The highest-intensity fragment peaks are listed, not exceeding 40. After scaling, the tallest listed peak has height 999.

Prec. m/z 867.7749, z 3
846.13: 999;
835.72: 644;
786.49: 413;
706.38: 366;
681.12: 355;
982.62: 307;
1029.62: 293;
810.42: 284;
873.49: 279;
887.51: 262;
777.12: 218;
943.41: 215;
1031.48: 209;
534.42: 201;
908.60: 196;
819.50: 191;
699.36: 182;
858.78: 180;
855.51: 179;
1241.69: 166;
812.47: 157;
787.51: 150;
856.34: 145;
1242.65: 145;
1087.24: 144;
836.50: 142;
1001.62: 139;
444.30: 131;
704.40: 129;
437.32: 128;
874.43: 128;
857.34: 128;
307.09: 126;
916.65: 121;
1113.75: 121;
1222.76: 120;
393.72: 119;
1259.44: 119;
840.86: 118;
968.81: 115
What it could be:
  (+42.01)-MVGVK(+229.16)PVGSDPDFQPELSGAGSR 90%
PTMs: acetylation on the N-terminus and a TMT 6/10/11-plex tag on K5 | Bond coverage: 8 of 22 | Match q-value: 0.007 | Protein match: Thioredoxin-like protein 1 (TXNL1, O43396) | Species: Homo sapiens | Measured neutral mass: 2600.303 Da
Explained peaks:
ion	m/z
b5++	393.72
y9++	437.32
y6+	534.42
y13++	681.12
y21+++	777.12
b5+	786.49
b5+ isotope	787.51
y16++ or y22+++	810.42
a6+ or y9-H2O+	855.51
y9+	873.49
y9+ isotope	874.43
y18++	908.60
b7+	982.62
y10+	1001.62
y19++	1087.24
b10+	1241.69
b10+ isotope	1242.65

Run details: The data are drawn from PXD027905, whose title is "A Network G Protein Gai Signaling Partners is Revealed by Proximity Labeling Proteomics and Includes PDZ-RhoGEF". Sample: Homo sapiens. Enzyme used for proteolysis: trypsin. Tandem mass spectra were obtained on Orbitrap Fusion by means of CID fragmentation. Expect fragment mass errors of up to 0.5 m/z.